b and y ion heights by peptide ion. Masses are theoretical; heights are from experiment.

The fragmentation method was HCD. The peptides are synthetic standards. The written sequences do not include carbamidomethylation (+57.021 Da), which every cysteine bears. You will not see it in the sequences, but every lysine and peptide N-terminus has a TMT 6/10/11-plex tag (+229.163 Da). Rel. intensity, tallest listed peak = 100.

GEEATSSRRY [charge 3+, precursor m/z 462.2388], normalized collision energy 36
287.192,6% b1
291.161,5% y4^2+
334.677,3% y5^2+
338.182,4% y2
416.234,49% b2
420.720,22% y7^2+
485.241,10% y8^2+
524.267,10% b8^2+
545.277,100% b3
549.762,4% y9^2+
581.315,4% y4
616.314,51% b4
717.362,6% b5

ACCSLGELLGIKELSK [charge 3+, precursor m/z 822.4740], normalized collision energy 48
301.207,100% b1
353.221,10% y4^2+
376.276,84% y1
461.238,57% b2
463.308,66% y2
531.850,5% y5^2+
576.392,36% y3
588.392,3% y6^2+
616.903,5% y7^2+
621.269,42% b3
705.434,26% y4
708.301,64% b4
821.385,28% b5
878.406,36% b6
1007.449,71% b7
1062.692,4% y5
1120.533,16% b8
1233.617,5% b9
1290.638,6% b10
1345.882,4% y8

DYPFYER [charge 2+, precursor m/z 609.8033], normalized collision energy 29
175.119,96% y1
304.162,4% y2
345.197,74% b1
467.225,4% y3
508.260,49% b2
605.313,7% b3
711.346,35% y5
752.382,70% b4
874.409,100% y6
915.445,40% b5
1044.488,74% b6

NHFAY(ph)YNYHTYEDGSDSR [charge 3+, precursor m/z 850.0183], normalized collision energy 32
175.119,11% y1
262.151,100% y2
314.674,2% b3^2+
344.213,12% b1
350.192,6% b4^2+
377.178,3% y3
471.707,27% b5^2+
481.272,18% b2
521.231,31% y5
553.239,7% b6^2+
583.739,17% y10^2+
610.260,37% b7^2+
628.340,13% b3
636.258,15% y6
665.271,5% y11^2+
691.792,15% b8^2+
699.378,12% b4
722.292,3% y12^2+
760.322,23% b9^2+
765.301,11% y7
810.845,9% b10^2+
928.364,33% y8
942.407,7% b5
956.898,5% b12^2+
1014.412,12% b13^2+
1029.412,44% y9
1034.391,4% y16^2+
1102.921,5% y17^2+
1105.471,6% b6
1143.952,14% b16^2+
1166.471,14% y10
1219.514,13% b7
1329.534,4% y11
1382.577,19% b8
1443.577,3% y12

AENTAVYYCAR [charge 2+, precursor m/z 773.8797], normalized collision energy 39
175.119,74% y1
246.156,20% y2
301.207,49% b1
406.187,13% y3
430.250,42% b2
544.293,25% b3
569.250,17% y4
645.341,44% b4
716.378,100% b5
732.313,21% y5
815.446,93% b6
831.382,14% y6
902.419,18% y7
978.509,37% b7
1003.467,12% y8
1117.510,23% y9
1141.573,6% b8
1246.552,16% y10
1301.603,6% b9
1372.641,15% b10

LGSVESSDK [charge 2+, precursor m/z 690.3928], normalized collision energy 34
343.254,40% b1
376.276,100% y1
400.276,16% b2
487.308,24% b3
491.303,8% y2
578.335,10% y3
586.376,18% b4
665.367,32% y4
715.419,29% b5
794.409,24% y5
802.451,8% b6
889.483,4% b7
893.478,13% y6
980.510,11% y7
1004.510,56% b8
1037.531,36% y8

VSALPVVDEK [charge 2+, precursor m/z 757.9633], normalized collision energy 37
329.239,35% b1
376.276,28% y1
416.271,39% b2
487.308,100% b3
505.318,62% y2
600.392,75% b4
620.345,23% y3
697.445,5% b5
719.414,21% y4
796.513,13% b6
818.482,7% y5
895.581,6% b7
915.535,82% y6
1010.608,13% b8
1028.619,11% y7
1099.656,5% y8
1139.651,3% b9
1186.688,16% y9

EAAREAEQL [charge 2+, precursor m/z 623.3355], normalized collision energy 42
132.102,30% y1
260.160,20% y2
329.198,52% b4^2+
359.213,96% b1
389.203,4% y3
393.719,38% b5^2+
429.238,27% b6^2+
430.250,82% b2
493.759,100% b7^2+
501.287,89% b3
557.788,34% b8^2+
745.384,11% y6
786.431,5% b5
816.421,9% y7
887.458,57% y8
986.510,12% b7